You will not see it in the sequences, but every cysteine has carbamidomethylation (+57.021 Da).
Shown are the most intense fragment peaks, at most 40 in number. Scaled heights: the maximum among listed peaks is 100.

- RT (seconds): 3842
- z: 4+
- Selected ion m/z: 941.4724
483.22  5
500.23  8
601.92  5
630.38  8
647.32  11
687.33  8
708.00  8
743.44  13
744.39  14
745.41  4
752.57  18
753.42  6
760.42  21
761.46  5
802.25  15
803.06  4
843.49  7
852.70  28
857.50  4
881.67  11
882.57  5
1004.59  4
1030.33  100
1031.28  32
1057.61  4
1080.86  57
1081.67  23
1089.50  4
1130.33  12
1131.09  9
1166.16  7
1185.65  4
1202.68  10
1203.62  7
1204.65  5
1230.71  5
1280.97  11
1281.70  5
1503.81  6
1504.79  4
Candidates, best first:
#1 QDNAAFLSQNITEAVTPTVPEGYVHVYHQYTIR at M+1 [0.15]
#2 QDNAAFLSQNITEAVTPTVPEGYVHVYHQ(deam)YTIR [0.10]
#3 QDNAAFLSQN(deam)ITEAVTPTVPEGYVHVYHQYTIR [0.10]
#4 another sequence or form [0.65]
Observed mass: 3761.860 Da (M+1 peak)
Fragment matches, taking the likeliest candidate: 483.22 b5-NH3, 500.23 b5, 630.38 b6-NH3, 647.32 b6, 687.33 y17 3+, 743.44 b7-NH3, 752.57 b14 2+, 760.42 b7, 761.46 b7 13C, 843.49 b16-H2O 2+, 852.70 b16 2+, 881.67 y14 2+, 1030.33 y17 2+, 1080.86 y18 2+, 1089.50 b10, 1130.33 y19 2+, 1185.65 b11-NH3, 1202.68 b11, 1203.62 b11 13C, 1280.97 y22 2+, 1503.81 b14, 1504.79 b14 13C

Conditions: The sample comes from Cutibacterium granulosum DSM 20700. The enzyme used for digestion was trypsin. The spectra come from Orbitrap Fusion Lumos, and fragmentation was by CID. Fragment tolerance: 0.5 m/z.